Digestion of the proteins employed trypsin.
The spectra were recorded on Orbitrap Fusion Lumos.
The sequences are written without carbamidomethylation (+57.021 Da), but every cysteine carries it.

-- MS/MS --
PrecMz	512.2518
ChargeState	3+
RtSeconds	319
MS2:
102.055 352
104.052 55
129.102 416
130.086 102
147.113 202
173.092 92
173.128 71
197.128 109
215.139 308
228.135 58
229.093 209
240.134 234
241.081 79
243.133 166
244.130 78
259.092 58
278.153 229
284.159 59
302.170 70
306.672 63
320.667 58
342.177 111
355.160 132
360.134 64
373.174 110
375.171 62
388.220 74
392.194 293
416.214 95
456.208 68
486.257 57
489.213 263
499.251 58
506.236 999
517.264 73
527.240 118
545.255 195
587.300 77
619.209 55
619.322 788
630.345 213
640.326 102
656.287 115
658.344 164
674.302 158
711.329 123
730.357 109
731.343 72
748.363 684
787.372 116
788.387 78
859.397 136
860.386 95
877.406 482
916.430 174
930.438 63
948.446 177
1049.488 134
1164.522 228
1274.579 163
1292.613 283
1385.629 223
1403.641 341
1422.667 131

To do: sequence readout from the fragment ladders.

The 3+ precursor ion, m/z 512.2518, has neutral mass 1533.734 Da.

y series, read from the C-terminus, beginning at water plus a proton (19.018):
y1 147.113: +128.095 = K
y2 278.153: +131.040 = M
y3 392.194: +114.041 = N
y4 506.236: +114.042 = N
y5 619.322: +113.086 = L/I
y6 748.363: +129.041 = E
y7 877.406: +129.043 = E
y8 948.446: +71.040 = A
y9 1049.488: +101.042 = T
y10 1164.522: +115.034 = D
y11 1292.613: +128.091 = K
Intact peptide (MH+) less the final y ion: 242.13 = possibly E + L/I, or K + N (order not shown)

Stepping through the b ions from the N-terminus, beginning from a proton (1.007):
b2 243.133: +242.126 = possibly E + L/I, or K + N (order not shown)
b4 486.257: +243.124 = possibly D + K, or R + S (order not shown)
b5 587.300: +101.043 = T
b6 658.344: +71.044 = A
b7 787.372: +129.028 = E
b8 916.430: +129.058 = E

Reading, N- to C-terminus: <242.126>KDTAEELNNMK (unresolved stretches are given as masses). L = Leu or Ile.

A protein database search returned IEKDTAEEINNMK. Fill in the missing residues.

IE weighs 242.127, for the gap of 242.126.
Whole peptide: calculated 1533.734 Da, measured 1533.734.

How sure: 0.99
Matched peaks: 506.236 -> y_4, 619.322 -> y_5, 748.363 -> y_6, 877.406 -> y_7, 129.102 -> y_1-H2O, 102.055 -> E immonium, 1403.641 -> y_12-H2O, 215.139 -> a_2, 392.194 -> y_3, 1292.613 -> y_11, 489.213 -> y_4-NH3, 278.153 -> y_2, 1164.522 -> y_10, 630.345 -> a_6, 229.093 -> int. NN, 147.113 -> y_1, 948.446 -> y_8, 916.430 -> b_8, 243.133 -> b_2, 658.344 -> b_6, 859.397 -> y_7-H2O, 1049.488 -> y_9, 355.160 -> int. EKD-H2O, 711.329 -> y_12^2, 787.372 -> b_7, 342.177 -> int. INN, 373.174 -> int. EKD, 730.357 -> y_6-H2O, 130.086 -> y_1-NH3, 640.326 -> b_6-H2O, 860.386 -> y_7-NH3, 416.214 -> int. KDTA, 173.092 -> int. TA, 241.081 -> int. EE-H2O, 244.130 -> int. KD, 587.300 -> b_5, 731.343 -> y_6-NH3, 360.134 -> int. NNM, 930.438 -> y_8-H2O, 375.171 -> y_3-NH3, 259.092 -> int. EE, 228.135 -> int. IN, 320.667 -> b_6-H2O^2, 486.257 -> b_4, 104.052 -> M immonium